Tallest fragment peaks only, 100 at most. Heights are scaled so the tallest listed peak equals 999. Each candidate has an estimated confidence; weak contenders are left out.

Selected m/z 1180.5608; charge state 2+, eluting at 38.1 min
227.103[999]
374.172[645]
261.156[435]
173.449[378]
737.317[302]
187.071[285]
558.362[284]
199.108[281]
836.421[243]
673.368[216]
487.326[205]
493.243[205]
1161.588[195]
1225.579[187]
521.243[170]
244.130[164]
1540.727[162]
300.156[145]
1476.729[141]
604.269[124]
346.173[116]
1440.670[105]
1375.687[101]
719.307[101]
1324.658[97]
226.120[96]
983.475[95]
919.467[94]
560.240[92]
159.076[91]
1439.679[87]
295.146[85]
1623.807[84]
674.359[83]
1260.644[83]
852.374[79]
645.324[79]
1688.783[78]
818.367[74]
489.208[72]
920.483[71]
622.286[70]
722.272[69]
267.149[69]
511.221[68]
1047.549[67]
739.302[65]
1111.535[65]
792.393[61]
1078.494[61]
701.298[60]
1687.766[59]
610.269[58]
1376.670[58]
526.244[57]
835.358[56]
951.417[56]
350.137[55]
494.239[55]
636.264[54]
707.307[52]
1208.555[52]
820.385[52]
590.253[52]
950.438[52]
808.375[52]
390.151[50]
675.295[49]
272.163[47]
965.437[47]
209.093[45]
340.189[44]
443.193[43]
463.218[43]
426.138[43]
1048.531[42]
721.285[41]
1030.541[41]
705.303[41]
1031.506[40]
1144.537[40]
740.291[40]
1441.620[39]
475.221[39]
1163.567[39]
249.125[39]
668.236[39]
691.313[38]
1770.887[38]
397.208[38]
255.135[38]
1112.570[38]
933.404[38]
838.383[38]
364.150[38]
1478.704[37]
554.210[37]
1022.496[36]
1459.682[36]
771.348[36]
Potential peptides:
1. DALPEFFTDVNQM(+15.99)YDALLNK: 99%
Mods: oxidation on M13 | Theoretical neutral mass: 2359.1042 Da | Error: +1.2 ppm | Share of listed intensity explained: 45% | Source protein: glycerophosphodiester phosphodiesterase (glpQ, D5REY0) | Location: 313-332 | Order not shown by the fragments: D1-A2, M13-D15, N19-K20
Marked peaks: a2 (159.076) | b2 (187.071) | y2-NH3 (244.130) | y2 (261.156) | a3 (272.163) | b3 (300.156) | int LPE (340.189) | int FTD (364.150) | int PEF (374.172) | b4 (397.208) | int FTDV (463.218) | y4 (487.326) | int VNQM(+15.99) (489.208) | int FFTD (511.221) | b5 (526.244) | y5 (558.362) | int PEFFT (622.286) | int PEFFTD (737.317) | a7 (792.393) | b7 (820.385) | y8 (983.475) | y9-CH4SO (1047.549) | y9 (1111.535) | y10-CH4SO (1161.588) | y10-NH3 (1208.555) | y10 (1225.579) | y11 (1324.658) | y12-CH4SO (1375.687) | y12 (1439.679) | y12 M+1 (1440.670) | y13-CH4SO (1476.729) | y13 (1540.727) | y14-CH4SO (1623.807) | y14 (1687.766) | y14 M+1 (1688.783)

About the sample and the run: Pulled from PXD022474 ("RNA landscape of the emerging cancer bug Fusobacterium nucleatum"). Derived from Fusobacterium nucleatum subsp. nucleatum ATCC 23726. Sample conditions: strain: ATCC 23726. Digestion of the proteins employed trypsin. MS/MS on Orbitrap Fusion, fragmentation by HCD.